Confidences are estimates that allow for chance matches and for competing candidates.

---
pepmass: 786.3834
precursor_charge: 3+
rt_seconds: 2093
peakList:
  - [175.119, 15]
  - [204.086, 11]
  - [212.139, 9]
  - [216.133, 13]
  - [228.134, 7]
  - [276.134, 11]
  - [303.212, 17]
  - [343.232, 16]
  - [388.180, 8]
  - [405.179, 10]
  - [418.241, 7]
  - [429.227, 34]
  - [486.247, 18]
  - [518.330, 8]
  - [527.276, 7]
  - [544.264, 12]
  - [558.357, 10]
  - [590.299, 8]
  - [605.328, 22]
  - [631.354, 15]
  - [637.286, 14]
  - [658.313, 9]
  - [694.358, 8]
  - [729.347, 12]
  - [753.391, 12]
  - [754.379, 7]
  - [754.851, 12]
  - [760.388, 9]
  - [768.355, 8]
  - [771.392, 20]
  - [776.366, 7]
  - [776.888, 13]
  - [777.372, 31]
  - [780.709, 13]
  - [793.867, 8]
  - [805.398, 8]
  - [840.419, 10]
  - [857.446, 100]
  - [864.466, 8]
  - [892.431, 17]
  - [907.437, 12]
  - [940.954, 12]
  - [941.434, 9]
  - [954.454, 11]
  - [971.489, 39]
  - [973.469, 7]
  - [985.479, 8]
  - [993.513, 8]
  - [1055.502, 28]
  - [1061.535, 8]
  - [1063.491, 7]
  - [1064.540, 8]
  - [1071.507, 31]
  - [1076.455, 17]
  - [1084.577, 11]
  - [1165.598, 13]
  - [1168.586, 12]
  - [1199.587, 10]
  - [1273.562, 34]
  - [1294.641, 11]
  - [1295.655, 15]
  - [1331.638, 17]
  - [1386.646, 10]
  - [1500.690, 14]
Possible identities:
* SKGDGVNISNGEDINPENVDRK	confident, 99%
Modifications: none
Formula: C95H157N31O39
Monoisotopic mass: 2356.1255 Da
Precursor mass error: +1.2 ppm
Intensity explained: 55%
Backbone bonds with an ion: 13 of 21
Peak assignments: {"y2": 303.212, "y3": 418.241, "y5": 631.354, "y6": 760.388, "y7": 857.446, "y7²⁺": 429.227, "y8": 971.489, "y8²⁺": 486.247, "y9": 1084.577, "y10": 1199.587, "y14²⁺": 793.867, "y16²⁺": 907.437, "y18²⁺": 985.479, "y20²⁺": 1071.507, "b2": 216.133, "b4": 388.180, "b6": 544.264, "b7": 658.313, "b8": 771.392, "b13": 1273.562, "b13²⁺": 637.286, "b14": 1386.646, "b15": 1500.690, "b8-H2O": 753.391, "b8-NH3": 754.379, "b9-H2O": 840.419, "b10-H2O": 954.454, "precursor-NH3³⁺": 780.709, "int NI": 228.134}

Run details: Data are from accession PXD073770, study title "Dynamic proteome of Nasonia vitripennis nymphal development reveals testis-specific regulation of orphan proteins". Biological source: Nasonia vitripennis. Protease: trypsin. The instrument was Q Exactive HF.